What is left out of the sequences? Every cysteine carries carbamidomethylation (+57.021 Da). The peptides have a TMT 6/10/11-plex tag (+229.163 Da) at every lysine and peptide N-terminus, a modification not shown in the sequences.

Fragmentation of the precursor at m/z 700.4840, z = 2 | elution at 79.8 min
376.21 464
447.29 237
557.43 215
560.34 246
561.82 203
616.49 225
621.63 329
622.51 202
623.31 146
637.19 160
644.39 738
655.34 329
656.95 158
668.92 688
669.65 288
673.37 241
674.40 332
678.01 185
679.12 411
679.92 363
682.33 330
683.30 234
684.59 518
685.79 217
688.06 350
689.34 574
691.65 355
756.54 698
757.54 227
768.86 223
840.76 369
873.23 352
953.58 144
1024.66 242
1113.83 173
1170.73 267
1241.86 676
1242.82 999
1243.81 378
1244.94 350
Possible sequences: {"GKPVLAK": "95%"}
Molecular formula: C57[13C]12H121N12[15N]3O14
Calculated mass: 1398.9531 Da
Error: +0.2 ppm
Share of listed intensity explained: 29%
Bond coverage: 5 of 6
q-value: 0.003
From protein: L-aminoadipate-semialdehyde dehydrogenase-phosphopantetheinyl transferase (AASDHPPT, Q9NRN7)
Protein positions: 90-96
Species: Homo sapiens
Order not shown by the fragments: P3-V4
Peak identities: 376.21 y1, 447.29 y2, 557.43 y6++, 560.34 y3, 616.49 a2, 644.39 b2, 691.65 parent-H2O++, 756.54 y5, 757.54 y5 M+1, 953.58 b5, 1024.66 b6, 1113.83 y6

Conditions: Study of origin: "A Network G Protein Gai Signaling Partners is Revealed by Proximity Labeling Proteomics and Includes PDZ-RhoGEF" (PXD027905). Source organism: Homo sapiens. Enzyme used for proteolysis: trypsin. Precursors were fragmented using CID; instrument: Orbitrap Fusion. The fragment scans are low resolution (about ±0.5 m/z).